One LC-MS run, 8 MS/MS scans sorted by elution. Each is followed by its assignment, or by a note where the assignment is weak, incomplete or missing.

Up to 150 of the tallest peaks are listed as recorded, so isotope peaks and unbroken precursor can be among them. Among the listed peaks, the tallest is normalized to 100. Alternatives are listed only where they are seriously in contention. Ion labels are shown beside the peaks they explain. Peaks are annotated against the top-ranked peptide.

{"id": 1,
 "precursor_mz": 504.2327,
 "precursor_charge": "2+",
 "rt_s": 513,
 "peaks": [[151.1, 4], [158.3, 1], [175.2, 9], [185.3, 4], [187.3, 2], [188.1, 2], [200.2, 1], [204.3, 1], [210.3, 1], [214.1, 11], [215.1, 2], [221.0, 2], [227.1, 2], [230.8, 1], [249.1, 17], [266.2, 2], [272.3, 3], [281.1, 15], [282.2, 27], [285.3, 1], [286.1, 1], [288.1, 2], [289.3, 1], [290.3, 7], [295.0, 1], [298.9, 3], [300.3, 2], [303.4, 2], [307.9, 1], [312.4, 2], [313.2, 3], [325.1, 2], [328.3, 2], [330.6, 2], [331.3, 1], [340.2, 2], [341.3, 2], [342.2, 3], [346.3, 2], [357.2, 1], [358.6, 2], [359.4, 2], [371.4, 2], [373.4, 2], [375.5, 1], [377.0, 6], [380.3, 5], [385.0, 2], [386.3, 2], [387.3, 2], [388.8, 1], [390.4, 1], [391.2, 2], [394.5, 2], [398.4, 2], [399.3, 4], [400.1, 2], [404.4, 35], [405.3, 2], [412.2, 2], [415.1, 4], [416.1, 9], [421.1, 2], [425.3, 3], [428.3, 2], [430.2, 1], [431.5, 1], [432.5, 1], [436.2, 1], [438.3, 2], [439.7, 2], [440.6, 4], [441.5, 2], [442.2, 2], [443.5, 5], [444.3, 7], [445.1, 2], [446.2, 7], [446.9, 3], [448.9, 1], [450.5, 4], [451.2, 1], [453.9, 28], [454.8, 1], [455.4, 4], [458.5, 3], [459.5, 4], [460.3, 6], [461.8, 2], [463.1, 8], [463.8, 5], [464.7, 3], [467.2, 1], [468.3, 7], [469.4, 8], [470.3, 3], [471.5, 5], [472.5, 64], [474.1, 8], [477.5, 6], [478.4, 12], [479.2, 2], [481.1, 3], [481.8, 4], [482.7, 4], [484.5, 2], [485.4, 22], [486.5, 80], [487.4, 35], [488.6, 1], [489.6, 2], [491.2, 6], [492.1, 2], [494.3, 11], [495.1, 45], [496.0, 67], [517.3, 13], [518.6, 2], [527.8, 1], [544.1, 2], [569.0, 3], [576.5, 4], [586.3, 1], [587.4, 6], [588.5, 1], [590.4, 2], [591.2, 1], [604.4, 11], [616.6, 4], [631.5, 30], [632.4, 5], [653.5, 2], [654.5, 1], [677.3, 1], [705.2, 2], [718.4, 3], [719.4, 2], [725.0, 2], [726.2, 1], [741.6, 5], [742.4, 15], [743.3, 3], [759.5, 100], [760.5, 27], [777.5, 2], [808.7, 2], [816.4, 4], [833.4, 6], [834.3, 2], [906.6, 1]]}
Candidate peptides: none found

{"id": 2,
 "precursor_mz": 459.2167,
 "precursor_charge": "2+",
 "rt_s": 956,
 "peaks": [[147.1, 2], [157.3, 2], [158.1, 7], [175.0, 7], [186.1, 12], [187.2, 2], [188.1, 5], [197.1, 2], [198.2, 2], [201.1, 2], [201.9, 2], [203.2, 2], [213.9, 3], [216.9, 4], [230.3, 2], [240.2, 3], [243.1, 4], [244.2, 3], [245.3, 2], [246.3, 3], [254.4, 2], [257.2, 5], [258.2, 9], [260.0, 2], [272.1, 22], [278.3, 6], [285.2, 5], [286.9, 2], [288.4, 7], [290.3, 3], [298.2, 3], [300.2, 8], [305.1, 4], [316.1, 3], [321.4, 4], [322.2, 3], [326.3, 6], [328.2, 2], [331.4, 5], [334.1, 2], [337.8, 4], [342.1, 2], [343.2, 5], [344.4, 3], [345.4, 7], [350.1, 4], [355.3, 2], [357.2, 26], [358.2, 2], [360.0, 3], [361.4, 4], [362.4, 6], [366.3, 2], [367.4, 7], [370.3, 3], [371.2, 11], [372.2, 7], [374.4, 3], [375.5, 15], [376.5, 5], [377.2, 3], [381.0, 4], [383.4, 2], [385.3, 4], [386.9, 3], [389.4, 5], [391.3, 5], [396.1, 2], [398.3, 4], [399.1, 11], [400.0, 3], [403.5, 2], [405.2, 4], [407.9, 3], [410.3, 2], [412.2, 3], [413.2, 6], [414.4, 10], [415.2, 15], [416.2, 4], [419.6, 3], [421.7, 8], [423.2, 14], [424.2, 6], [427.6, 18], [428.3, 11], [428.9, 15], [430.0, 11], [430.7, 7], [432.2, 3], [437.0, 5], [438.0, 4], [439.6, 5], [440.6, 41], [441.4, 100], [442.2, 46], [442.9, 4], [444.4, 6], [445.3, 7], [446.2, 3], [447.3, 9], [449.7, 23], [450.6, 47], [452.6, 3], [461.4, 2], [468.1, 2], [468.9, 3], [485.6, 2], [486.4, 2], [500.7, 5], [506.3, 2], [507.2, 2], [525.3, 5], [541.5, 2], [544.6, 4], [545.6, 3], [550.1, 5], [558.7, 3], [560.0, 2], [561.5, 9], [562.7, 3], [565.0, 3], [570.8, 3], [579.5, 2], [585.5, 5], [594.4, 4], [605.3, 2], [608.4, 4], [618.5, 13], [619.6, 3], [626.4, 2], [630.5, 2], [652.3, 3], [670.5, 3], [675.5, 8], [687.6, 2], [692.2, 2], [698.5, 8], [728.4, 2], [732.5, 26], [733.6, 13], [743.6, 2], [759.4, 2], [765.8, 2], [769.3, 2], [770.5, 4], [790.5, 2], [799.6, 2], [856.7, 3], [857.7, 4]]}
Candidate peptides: not identified

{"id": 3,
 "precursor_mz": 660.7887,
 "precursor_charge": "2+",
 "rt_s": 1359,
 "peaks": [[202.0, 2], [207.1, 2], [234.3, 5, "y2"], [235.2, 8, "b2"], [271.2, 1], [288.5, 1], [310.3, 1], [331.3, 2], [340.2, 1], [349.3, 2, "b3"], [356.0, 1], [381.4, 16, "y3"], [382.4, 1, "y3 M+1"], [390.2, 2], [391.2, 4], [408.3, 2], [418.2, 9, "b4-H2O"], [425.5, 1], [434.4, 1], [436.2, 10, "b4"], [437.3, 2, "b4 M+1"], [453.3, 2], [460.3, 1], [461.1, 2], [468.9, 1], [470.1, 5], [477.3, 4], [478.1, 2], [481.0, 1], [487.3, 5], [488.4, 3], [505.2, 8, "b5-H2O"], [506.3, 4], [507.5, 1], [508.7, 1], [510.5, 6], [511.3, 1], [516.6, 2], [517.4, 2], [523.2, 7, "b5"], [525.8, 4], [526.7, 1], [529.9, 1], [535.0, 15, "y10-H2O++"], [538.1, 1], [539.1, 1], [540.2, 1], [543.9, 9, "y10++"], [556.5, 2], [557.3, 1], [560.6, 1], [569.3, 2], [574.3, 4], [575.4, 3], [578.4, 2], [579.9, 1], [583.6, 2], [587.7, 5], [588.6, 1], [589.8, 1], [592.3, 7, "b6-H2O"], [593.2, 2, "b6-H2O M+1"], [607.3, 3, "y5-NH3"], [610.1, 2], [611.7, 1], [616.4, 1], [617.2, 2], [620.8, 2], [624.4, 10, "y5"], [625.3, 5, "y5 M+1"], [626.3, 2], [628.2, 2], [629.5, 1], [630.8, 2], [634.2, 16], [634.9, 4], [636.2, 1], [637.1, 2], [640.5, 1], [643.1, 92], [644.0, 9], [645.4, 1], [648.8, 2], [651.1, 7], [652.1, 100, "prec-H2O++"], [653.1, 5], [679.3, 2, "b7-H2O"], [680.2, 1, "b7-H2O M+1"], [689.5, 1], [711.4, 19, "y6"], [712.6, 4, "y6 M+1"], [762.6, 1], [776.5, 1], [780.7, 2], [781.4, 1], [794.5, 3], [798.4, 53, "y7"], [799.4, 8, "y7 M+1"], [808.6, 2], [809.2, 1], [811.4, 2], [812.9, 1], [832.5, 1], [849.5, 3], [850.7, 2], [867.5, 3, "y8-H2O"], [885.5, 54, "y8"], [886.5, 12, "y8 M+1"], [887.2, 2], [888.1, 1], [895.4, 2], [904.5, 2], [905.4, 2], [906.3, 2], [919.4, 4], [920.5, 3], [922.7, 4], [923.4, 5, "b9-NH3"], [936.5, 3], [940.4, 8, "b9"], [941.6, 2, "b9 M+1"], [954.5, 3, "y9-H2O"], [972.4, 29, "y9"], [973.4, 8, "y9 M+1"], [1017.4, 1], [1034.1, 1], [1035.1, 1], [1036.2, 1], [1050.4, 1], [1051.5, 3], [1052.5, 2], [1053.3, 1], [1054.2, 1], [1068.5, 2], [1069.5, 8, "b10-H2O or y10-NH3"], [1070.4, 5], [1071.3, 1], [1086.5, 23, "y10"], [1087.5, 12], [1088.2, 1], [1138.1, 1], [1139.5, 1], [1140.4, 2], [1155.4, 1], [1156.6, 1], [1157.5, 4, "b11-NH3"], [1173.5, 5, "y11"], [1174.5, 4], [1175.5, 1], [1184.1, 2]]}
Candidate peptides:
- FSNSSSSNEFSK | very strong
Modifications: none; Elemental formula: C55H81N15O23; Theoretical neutral mass: 1319.5630 Da

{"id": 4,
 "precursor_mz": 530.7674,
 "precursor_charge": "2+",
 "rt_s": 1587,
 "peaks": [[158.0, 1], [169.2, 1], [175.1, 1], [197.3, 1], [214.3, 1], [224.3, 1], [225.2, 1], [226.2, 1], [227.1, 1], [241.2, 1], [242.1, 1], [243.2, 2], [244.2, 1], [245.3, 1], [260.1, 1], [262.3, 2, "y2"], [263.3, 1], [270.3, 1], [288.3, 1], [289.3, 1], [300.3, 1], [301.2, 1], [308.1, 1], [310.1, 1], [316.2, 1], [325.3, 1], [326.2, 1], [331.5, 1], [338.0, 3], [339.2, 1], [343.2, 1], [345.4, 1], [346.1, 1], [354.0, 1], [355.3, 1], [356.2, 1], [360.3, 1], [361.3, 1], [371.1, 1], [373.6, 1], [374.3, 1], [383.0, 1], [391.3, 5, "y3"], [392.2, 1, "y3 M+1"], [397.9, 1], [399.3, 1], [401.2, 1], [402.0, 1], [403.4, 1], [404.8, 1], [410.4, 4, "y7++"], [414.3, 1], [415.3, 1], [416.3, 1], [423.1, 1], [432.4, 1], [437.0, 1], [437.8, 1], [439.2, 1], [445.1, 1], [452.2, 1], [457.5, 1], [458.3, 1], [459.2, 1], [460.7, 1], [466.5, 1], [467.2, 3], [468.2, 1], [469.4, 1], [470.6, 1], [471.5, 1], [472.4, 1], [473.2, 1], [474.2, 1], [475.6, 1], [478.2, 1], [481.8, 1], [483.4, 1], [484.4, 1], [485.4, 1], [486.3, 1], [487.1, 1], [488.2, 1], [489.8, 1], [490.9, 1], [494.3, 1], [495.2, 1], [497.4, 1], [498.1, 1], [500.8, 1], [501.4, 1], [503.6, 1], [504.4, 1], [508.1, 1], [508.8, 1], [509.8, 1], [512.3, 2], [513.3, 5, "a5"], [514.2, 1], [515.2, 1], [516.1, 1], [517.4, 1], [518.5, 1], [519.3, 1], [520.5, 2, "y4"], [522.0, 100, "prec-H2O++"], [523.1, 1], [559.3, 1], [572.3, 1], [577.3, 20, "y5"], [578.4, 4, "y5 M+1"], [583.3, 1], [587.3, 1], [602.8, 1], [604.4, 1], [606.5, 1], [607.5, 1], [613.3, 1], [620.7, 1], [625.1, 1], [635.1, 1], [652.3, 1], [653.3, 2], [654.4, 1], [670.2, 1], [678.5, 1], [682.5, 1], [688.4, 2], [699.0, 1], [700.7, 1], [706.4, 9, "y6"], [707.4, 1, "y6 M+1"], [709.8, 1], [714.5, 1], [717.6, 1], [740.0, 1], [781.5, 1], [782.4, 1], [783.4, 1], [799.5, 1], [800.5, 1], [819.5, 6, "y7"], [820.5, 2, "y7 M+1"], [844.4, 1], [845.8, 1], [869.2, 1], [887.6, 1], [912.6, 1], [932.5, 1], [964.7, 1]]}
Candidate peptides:
- QLLEGEESR | very strong
Modifications: none; Elemental formula: C43H73N13O18; Theoretical neutral mass: 1059.5197 Da

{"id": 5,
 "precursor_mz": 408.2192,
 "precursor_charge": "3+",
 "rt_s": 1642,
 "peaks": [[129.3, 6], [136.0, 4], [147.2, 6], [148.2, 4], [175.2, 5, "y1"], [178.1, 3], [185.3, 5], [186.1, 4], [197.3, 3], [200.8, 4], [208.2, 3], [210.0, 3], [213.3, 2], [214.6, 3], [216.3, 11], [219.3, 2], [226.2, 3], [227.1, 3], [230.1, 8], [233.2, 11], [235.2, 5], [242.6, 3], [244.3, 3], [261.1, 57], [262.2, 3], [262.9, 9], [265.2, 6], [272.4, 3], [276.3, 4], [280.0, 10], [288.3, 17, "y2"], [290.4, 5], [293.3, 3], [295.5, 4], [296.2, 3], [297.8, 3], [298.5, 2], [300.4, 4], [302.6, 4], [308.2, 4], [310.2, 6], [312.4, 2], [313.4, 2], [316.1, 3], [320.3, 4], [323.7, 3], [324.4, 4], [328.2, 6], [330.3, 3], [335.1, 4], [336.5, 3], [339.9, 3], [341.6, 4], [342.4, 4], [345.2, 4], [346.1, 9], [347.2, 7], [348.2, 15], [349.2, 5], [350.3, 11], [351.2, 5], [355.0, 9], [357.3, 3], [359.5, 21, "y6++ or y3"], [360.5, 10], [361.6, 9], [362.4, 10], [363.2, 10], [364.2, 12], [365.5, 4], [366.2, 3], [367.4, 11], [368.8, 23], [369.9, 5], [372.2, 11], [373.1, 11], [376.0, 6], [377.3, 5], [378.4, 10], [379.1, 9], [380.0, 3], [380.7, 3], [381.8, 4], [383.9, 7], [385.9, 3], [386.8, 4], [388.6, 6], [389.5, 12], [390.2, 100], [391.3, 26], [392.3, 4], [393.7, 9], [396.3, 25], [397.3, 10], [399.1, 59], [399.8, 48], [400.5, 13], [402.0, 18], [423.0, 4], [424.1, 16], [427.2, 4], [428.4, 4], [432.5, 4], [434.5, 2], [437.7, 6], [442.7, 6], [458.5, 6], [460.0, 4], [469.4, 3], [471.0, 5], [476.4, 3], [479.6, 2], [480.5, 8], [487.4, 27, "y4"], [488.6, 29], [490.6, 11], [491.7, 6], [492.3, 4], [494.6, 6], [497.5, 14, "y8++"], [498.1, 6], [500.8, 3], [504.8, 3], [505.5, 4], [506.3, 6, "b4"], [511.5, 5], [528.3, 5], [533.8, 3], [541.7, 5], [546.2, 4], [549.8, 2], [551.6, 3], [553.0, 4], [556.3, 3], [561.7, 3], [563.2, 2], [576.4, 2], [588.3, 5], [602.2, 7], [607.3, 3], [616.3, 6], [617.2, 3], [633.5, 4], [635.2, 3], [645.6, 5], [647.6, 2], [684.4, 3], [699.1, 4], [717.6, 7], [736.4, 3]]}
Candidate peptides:
- TKFETEQALR | strong
Modifications: none; Elemental formula: C53H87N15O18; Theoretical neutral mass: 1221.6354 Da

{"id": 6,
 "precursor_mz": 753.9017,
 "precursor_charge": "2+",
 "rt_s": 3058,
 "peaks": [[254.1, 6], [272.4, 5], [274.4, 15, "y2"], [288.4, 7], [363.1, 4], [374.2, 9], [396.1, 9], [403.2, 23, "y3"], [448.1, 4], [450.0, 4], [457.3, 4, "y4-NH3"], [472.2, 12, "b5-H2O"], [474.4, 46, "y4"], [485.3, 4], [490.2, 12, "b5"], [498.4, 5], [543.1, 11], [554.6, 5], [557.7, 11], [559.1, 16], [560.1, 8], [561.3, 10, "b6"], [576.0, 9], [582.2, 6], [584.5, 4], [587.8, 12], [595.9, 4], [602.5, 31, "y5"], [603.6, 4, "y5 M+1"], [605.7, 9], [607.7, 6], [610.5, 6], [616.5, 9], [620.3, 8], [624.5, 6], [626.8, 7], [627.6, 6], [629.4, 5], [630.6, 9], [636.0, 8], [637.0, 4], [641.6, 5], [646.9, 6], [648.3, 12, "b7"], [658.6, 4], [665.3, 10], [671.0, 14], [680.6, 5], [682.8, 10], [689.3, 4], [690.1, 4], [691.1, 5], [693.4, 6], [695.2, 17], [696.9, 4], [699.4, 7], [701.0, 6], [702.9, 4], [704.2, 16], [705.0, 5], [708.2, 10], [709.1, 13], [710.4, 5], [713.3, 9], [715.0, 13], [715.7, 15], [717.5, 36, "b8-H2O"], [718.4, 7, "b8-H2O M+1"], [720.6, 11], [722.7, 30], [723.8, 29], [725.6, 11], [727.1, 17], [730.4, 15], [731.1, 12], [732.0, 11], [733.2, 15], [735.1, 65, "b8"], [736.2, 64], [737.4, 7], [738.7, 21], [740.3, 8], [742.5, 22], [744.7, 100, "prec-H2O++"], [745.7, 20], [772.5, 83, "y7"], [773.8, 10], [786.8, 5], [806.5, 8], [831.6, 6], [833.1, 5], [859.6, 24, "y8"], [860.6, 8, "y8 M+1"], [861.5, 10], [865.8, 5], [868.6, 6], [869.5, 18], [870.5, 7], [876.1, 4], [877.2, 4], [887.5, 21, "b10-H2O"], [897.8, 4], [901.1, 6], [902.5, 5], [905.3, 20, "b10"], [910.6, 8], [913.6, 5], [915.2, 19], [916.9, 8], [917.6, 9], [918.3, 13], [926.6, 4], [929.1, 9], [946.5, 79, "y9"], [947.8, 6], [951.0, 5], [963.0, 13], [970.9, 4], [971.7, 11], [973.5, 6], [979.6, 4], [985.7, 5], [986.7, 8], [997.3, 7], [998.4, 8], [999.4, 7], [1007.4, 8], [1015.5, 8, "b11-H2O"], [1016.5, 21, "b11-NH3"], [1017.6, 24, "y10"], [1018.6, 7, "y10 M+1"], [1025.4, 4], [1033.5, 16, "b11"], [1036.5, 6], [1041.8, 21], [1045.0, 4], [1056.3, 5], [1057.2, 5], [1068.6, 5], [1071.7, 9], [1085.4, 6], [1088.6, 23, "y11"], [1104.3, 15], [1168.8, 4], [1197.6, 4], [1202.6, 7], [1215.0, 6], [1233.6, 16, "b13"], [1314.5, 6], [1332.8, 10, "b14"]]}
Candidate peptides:
- FSALAASSGIQAEVR | very strong
Modifications: none; Elemental formula: C65H107N19O22; Theoretical neutral mass: 1505.7838 Da

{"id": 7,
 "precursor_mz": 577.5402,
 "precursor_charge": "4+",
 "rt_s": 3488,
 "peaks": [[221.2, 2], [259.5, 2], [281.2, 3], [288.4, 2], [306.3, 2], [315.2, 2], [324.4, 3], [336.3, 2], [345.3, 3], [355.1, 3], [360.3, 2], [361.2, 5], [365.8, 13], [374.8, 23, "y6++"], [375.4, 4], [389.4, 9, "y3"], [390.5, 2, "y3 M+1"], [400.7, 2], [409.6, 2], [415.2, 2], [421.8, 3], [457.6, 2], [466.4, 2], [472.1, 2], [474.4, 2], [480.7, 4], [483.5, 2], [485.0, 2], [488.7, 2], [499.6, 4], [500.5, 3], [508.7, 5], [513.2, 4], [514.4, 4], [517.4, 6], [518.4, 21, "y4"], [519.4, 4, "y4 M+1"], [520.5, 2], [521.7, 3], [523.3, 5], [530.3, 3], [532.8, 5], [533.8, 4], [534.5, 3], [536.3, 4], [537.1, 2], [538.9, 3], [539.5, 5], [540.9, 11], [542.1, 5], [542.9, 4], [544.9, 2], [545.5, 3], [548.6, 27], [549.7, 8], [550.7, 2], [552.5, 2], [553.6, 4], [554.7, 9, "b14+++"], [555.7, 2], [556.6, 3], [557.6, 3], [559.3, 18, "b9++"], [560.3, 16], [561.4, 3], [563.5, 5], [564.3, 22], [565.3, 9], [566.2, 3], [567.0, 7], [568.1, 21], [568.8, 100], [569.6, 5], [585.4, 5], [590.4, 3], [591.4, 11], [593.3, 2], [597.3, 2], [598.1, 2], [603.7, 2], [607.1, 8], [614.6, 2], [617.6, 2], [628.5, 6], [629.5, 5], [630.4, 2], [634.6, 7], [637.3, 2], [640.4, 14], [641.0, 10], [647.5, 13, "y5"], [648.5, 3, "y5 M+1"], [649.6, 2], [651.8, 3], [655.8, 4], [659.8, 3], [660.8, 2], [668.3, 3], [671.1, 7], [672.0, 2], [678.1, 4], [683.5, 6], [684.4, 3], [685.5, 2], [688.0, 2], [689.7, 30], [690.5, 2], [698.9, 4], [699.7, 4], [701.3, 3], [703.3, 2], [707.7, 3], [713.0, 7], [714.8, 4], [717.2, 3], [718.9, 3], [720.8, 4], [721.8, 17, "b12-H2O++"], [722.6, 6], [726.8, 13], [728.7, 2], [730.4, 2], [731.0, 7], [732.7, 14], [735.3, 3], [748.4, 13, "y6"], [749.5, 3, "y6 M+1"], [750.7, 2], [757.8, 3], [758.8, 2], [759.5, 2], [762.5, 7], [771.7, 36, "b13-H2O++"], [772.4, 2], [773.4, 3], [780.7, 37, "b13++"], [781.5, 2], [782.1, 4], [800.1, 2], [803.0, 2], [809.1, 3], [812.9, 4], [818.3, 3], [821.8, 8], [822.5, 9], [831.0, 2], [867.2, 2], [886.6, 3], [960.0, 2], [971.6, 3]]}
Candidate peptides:
- EASWKEEEKLETVTEETLR | strong
Modifications: none; Elemental formula: C99H159N25O38; Theoretical neutral mass: 2306.1278 Da

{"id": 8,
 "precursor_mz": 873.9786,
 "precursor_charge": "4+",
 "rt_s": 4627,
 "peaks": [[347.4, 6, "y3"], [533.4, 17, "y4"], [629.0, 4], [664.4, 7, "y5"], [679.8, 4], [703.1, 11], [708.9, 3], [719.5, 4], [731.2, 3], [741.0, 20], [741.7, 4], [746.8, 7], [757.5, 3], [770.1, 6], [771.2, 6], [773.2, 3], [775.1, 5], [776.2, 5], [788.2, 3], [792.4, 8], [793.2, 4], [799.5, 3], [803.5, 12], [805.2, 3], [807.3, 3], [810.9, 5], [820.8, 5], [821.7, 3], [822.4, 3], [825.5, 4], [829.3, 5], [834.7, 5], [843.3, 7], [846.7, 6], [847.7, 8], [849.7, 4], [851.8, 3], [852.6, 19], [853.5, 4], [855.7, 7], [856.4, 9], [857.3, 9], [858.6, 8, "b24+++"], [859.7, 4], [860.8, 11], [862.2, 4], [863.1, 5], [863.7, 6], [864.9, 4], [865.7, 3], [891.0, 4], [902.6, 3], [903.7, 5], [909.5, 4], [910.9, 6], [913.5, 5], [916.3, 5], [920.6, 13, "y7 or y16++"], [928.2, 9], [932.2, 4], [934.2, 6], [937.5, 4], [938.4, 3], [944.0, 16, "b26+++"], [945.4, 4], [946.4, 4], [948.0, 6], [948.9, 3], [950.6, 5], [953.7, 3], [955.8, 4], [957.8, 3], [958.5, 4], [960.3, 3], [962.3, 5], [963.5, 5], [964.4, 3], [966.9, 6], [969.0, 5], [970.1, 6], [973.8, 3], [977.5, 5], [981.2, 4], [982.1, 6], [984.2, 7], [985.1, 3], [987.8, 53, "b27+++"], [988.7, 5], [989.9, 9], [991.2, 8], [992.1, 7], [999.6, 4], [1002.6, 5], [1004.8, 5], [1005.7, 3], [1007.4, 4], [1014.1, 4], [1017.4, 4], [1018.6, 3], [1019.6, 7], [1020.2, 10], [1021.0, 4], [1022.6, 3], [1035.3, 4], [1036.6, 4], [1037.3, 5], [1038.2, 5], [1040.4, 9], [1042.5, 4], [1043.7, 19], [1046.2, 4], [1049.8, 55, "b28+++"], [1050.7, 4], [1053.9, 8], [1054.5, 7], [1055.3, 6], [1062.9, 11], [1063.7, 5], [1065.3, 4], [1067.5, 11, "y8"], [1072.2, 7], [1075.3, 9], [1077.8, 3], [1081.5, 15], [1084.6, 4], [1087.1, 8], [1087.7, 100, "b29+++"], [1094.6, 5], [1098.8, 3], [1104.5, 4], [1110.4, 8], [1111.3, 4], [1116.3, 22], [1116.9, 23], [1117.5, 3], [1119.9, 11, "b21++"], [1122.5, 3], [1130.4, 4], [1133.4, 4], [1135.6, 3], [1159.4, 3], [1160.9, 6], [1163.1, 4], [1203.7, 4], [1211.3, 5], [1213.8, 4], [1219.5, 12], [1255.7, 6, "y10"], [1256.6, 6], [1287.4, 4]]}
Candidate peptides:
- VIAPPERKYSVWIGGSILASLSTFQQMWISK | strong
Modifications: none; Elemental formula: C163H254N40O43S; Theoretical neutral mass: 3491.8639 Da

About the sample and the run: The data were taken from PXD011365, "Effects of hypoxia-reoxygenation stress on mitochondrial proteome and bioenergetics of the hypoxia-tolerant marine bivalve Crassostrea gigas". The biological source of the sample is Magallana gigas. Conditions of this sample: material: gill mitochondria. The digestion used trypsin. Fragmentation type: CID. Low-resolution MS/MS; allow 0.5 m/z on fragment masses.